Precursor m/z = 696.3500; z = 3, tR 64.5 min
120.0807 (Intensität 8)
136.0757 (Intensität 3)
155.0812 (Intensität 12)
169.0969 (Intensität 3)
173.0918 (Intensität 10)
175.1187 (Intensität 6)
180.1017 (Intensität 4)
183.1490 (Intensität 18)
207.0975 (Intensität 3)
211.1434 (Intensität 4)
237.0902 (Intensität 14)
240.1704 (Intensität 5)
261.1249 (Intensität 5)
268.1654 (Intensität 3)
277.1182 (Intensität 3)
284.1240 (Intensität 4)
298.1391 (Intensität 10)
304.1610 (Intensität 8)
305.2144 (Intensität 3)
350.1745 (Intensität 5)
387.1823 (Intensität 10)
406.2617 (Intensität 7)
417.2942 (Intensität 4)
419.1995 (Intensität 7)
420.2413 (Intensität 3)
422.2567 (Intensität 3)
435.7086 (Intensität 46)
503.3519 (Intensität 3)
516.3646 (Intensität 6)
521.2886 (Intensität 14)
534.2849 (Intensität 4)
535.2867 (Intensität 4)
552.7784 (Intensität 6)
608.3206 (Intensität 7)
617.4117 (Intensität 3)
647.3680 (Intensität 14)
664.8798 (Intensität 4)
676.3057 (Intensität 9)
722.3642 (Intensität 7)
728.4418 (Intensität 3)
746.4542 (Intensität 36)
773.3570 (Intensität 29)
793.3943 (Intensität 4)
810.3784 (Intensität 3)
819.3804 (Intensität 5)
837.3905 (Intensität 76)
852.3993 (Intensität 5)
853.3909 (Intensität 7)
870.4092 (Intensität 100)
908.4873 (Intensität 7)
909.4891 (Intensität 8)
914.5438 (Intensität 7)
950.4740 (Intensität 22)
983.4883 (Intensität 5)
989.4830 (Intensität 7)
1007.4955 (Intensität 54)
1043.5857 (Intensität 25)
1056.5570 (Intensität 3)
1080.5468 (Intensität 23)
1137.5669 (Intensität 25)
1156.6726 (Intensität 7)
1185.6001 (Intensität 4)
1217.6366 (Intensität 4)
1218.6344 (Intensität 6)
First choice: [+304.2071]-TDSNDLGPLPPGWEER
P(correct): 99%
Modified residues: a TMTpro tag on the N-terminus | Monoisotopic mass: 2086.0292 Da | Intensity explained: 68% | Bonds covered: 13 of 15 | Protein: E3 ubiquitin-protein ligase NEDD4 (Nedd4, P46935) | Protein positions: 454-469 | Organism: Mus musculus | Measured neutral mass: 2086.028 Da | Order not fixed by the main ion series: G12-E14
Marked peaks:
ion	m/z
y7	870.4092
b5	837.3905
b7	1007.4955
y7++	435.7086
y6	773.3570
y10	1137.5669
y9	1080.5468
b6	950.4740
int PL-CO	183.1490
b2	521.2886
int GP	155.0812
y6++	387.1823
y5	676.3057
y2	304.1610
b4	722.3642
b1	406.2617
b3	608.3206
y7-NH3	853.3909
b7-H2O	989.4830
y1	175.1187
b9 iso1	1218.6344
y7-H2O	852.3993
b5-H2O	819.3804
y8	983.4883
b9	1217.6366
int PL	211.1434
int LGP	268.1654
intact tag	305.2144

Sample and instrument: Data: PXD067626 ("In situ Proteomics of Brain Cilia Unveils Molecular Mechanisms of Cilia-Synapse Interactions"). The sample material stems from Mus musculus. Sample conditions: extract: streptavidin-enriched biotinylated proteins; fraction: fraction 3. Proteolysis was carried out with trypsin. These are HCD spectra.